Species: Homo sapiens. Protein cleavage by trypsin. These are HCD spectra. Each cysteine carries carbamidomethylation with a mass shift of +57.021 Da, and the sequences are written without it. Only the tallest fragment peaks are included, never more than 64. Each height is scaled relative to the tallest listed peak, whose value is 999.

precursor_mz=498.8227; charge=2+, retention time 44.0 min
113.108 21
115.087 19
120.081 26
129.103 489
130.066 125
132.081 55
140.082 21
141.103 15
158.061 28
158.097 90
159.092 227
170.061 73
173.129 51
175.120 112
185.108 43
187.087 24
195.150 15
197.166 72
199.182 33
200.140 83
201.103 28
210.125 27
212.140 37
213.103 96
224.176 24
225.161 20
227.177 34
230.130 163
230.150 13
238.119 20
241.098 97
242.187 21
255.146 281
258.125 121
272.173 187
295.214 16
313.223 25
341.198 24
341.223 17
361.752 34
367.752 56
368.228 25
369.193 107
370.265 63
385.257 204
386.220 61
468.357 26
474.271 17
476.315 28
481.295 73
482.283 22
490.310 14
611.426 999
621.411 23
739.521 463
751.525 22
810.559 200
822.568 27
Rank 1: WAKIILPR
How sure: 99%
Lower-ranked matches: none in contention
Formula: C49H81N13O9
Error: +2.8 ppm
Share of listed intensity explained: 67%
From protein: Isoamyl acetate-hydrolyzing esterase 1 homolog (IAH1, Q2TAA2)
Residues: 61-68
Protein's organism: Homo sapiens
Precursor neutral mass: 995.631 Da
Stretches of unproven order: none
Peak annotations: 611.426: y5 | 739.521: y6 | 255.146: y2-17 | 159.092: imm. W | 385.257: y3 | 810.559: y7 | 272.173: y2 | 230.130: a2 | 258.125: b2 | 175.120: y1 | 369.193: b3-17 | 200.140: int AK | 481.295: b4-18 | 370.265: y6^2+ | 386.220: b3 | 227.177: int II | 361.752: y6-17^2+ | 199.182: int II-28 | 468.357: int KIIL | 368.228: y3-17 | 313.223: int AKI | 482.283: b4-17 | 242.187: int KI | 490.310: precursor-17^2+